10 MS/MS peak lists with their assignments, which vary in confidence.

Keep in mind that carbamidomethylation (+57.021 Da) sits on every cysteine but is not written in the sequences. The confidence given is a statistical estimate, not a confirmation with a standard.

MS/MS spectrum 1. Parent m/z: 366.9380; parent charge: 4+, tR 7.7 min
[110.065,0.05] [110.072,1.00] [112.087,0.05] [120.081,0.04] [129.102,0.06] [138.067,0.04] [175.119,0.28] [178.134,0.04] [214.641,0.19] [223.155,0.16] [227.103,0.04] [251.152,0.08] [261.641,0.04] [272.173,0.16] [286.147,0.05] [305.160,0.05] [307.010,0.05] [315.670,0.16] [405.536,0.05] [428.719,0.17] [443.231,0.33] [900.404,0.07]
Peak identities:
* 175.119 = y1
* 272.173 = y2
* 214.641 = y3^2+
* 315.670 = y5^2+
* 428.719 = y7^2+
* 286.147 = y7^3+
* 405.536 = y10^3+
* 443.231 = y11^3+
* 251.152 = b2
* 261.641 = b4^2+
* 305.160 = b5^2+
* 223.155 = a2
* 227.103 = PE internal
* 110.072 = immonium H
* 112.087 = immonium R-NH3
Best hit: HLDRSPESDRPR
Probability: 0.99
Formula: C59H97N23O21
Precursor error: -0.0 ppm
Matched intensity: 89%
Taxon: Homo sapiens
Measured neutral mass: 1463.723 Da

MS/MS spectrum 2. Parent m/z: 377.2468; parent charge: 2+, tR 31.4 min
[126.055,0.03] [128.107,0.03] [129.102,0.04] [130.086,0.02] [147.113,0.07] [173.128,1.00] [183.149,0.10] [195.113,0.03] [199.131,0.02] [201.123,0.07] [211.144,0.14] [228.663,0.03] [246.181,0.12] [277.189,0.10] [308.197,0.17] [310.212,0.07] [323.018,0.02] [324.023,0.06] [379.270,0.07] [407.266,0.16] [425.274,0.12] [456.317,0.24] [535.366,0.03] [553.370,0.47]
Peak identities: no assignments
Best hit: unknown
Measured neutral mass: 752.479 Da

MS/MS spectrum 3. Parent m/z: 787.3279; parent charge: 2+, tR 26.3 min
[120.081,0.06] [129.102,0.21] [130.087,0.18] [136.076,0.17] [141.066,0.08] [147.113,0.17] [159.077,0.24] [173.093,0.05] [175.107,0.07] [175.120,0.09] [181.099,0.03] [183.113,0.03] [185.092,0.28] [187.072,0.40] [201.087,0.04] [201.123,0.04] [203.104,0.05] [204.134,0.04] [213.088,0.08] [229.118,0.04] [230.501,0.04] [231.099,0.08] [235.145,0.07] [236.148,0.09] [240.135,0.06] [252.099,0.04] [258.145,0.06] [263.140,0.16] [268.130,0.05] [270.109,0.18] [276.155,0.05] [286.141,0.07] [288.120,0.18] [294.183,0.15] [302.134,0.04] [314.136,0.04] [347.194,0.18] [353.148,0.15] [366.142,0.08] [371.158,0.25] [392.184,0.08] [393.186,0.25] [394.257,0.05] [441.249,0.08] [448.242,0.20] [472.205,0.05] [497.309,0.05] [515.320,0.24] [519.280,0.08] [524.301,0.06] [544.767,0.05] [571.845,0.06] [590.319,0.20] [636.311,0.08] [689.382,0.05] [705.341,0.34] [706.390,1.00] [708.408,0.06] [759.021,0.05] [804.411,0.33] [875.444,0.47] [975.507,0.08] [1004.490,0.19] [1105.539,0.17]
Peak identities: no assignments
Best hit: not identified
Measured neutral mass: 1572.641 Da

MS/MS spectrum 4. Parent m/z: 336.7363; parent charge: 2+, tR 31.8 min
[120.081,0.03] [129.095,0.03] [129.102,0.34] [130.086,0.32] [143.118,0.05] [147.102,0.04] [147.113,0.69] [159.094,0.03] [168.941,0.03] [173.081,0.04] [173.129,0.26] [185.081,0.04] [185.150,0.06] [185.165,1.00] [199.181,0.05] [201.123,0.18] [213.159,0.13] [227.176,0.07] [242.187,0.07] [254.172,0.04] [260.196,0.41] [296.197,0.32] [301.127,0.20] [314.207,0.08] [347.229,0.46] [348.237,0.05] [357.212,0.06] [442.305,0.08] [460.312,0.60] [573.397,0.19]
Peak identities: no assignments
Best hit: none found
Measured neutral mass: 671.458 Da

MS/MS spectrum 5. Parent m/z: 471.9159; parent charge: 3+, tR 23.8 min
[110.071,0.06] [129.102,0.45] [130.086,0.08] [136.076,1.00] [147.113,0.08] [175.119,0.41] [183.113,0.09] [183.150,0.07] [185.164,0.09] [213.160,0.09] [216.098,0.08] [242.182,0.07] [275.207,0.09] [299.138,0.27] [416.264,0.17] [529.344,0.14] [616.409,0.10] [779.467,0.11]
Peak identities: no assignments
Best hit: unidentified
Measured neutral mass: 1412.726 Da

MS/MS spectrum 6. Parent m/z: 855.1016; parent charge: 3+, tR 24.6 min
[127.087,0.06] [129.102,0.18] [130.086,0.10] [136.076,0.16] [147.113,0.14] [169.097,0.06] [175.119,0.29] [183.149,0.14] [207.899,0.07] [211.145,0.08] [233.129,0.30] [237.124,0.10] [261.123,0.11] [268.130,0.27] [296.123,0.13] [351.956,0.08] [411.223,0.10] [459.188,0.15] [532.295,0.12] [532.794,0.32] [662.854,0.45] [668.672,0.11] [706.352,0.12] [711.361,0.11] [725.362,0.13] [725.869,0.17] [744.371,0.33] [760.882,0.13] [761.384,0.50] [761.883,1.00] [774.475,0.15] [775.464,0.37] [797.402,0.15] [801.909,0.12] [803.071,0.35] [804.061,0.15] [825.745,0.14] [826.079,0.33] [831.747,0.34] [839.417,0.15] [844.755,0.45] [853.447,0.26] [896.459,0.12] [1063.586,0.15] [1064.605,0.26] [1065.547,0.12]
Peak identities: no assignments
Best hit: none found
Measured neutral mass: 2562.283 Da

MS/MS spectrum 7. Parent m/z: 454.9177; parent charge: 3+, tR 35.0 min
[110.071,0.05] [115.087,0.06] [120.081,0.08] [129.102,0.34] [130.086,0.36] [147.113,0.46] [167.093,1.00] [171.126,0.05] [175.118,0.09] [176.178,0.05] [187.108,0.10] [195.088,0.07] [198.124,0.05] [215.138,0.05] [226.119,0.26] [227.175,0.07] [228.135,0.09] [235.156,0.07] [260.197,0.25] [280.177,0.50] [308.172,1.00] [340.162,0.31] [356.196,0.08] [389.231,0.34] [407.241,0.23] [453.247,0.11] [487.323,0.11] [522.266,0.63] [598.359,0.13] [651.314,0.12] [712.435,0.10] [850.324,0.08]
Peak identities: no assignments
Best hit: not identified
Measured neutral mass: 1361.731 Da

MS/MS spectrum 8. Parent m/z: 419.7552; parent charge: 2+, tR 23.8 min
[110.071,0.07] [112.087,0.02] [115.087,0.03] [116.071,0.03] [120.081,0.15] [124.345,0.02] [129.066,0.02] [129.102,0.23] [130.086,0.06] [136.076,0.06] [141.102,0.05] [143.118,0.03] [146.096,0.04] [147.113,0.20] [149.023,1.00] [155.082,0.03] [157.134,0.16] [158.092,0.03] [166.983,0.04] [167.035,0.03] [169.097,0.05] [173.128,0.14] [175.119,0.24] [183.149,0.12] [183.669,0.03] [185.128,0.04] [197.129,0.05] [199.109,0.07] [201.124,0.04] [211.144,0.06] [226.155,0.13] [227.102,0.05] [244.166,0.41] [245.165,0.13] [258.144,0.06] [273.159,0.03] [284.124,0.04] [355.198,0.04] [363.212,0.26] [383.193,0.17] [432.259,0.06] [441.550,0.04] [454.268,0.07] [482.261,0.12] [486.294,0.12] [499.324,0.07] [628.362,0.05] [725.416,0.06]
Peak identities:
* 147.113 = y1
* 244.166 = y2
* 499.324 = y5
* 628.362 = y6
* 725.416 = y7
* 363.212 = y7^2+
* 211.144 = b2
* 129.102 = y1-H2O
* 130.086 = y1-NH3
* 226.155 = y2-H2O
* 183.149 = a2
* 284.124 = PEG internal
* 383.193 = PEGV internal
* 482.261 = PEGVV internal
Best hit: LPEGVVPK
Probability: 0.85
Formula: C39H67N9O11
Precursor error: -0.2 ppm
Matched intensity: 39%
Taxon: Homo sapiens
Measured neutral mass: 837.496 Da

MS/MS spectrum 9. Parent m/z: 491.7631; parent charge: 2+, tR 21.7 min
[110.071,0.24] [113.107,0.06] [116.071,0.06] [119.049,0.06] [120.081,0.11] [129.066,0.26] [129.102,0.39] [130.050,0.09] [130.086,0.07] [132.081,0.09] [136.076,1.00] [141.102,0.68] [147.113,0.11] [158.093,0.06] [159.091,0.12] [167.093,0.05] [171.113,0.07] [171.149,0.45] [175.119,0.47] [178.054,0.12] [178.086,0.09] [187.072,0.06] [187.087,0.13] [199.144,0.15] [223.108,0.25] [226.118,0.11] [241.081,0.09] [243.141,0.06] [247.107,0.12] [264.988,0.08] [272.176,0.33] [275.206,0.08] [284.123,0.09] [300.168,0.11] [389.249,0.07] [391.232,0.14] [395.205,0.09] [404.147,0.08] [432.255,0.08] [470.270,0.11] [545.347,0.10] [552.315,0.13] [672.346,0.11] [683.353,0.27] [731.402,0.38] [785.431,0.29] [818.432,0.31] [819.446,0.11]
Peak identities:
* 147.113 = y1
* 275.206 = y2
* 389.249 = y3
* 552.315 = y4
* 683.353 = y5
* 300.168 = b2
* 129.102 = y1-H2O
* 130.086 = y1-NH3
* 272.176 = a2
* 136.076 = immonium Y
* 159.091 = immonium W
Best hit: LWMYNKK
Probability: 0.85
Formula: C47H71N11O10S
Precursor error: +1.1 ppm
Matched intensity: 31%
Taxon: Homo sapiens
Measured neutral mass: 981.512 Da

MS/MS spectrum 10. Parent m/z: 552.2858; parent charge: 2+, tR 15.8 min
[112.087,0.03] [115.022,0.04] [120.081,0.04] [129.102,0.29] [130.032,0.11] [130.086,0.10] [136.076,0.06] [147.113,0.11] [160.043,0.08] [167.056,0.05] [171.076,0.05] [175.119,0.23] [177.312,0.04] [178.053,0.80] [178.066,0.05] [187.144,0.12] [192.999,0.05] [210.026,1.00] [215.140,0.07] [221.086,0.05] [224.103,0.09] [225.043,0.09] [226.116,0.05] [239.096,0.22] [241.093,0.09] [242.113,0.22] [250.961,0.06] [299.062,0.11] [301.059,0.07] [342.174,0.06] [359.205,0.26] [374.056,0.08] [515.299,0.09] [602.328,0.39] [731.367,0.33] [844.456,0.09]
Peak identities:
* 175.119 = y1
* 359.205 = y3
* 515.299 = y5
* 602.328 = y6
* 731.367 = y7
* 844.456 = y8
* 242.113 = b3-H2O
* 112.087 = immonium R-NH3
Best hit: ASTLESGVPSR
Probability: 0.90
Formula: C45H78N14O18
Precursor error: -4.3 ppm
Matched intensity: 29%
Measured neutral mass: 1102.557 Da

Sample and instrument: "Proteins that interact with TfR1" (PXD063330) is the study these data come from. The biological source of the sample is Homo sapiens. The study investigates noncanonical nuclear functions of transferrin receptor 1 (TfR1), including its interaction with p53 and regulation of nucleotide excision repair genes. To find TfR1 interaction partners, cells stably expressing Flag-tagged TfR1 were subjected to anti-Flag immunoprecipitation, and co-precipitated proteins were identified by LC-MS/MS. The sample: material: cell lysate immunoprecipitate; genotype: stable Flag-TfR1 expression; treatment: anti-Flag pull-down (bait Flag-TfR1); extract: anti-Flag immunoprecipitation, gel-excised tryptic digest. Proteins were proteolysed with trypsin. Spectra from Q Exactive, fragmentation method HCD.